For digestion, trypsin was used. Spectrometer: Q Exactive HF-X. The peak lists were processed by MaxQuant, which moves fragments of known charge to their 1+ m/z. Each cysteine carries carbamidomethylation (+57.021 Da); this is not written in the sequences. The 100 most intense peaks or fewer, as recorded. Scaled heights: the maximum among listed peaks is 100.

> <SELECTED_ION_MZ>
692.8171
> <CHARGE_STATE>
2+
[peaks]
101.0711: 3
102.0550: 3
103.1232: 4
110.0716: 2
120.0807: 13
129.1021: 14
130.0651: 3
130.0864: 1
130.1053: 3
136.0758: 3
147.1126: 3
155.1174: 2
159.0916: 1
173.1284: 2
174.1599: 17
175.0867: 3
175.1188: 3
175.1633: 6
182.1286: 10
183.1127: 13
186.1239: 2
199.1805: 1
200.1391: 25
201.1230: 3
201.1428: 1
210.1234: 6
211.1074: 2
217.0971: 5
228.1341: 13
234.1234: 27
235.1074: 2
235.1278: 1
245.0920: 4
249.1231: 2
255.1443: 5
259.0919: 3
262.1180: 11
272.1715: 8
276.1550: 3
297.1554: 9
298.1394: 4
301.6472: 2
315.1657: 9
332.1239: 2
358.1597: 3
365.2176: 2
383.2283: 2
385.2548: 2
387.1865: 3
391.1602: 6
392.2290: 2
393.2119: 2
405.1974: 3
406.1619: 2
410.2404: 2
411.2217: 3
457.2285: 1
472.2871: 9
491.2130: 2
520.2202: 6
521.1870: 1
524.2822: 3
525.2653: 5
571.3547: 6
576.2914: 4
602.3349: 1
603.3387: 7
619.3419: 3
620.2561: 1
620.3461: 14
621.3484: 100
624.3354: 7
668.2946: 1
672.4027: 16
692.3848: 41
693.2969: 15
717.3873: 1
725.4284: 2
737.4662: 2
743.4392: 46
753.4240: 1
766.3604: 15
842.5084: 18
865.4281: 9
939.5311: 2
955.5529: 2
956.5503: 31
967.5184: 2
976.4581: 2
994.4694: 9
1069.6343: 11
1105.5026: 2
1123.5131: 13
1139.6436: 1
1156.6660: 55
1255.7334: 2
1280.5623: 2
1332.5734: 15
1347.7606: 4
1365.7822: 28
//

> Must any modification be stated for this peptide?
No, none.

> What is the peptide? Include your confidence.
#1 NFEEVVFDEEK: very high, 99%

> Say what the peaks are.
imm. E 102.0550
imm. F 120.0807
y1-H2O 129.1021
y1-NH3 130.0864
y1-H2O isotope 130.1053
y1 147.1126
a2 234.1234
a2 isotope 235.1278
b2-NH3 245.0920
b2 262.1180
y2 276.1550
y3-H2O 387.1865
b3 391.1602
y3 405.1974
y4 520.2202
y6 766.3604
y7 865.4281
y8-H2O 976.4581
y8 994.4694
y9-H2O 1105.5026
y9 1123.5131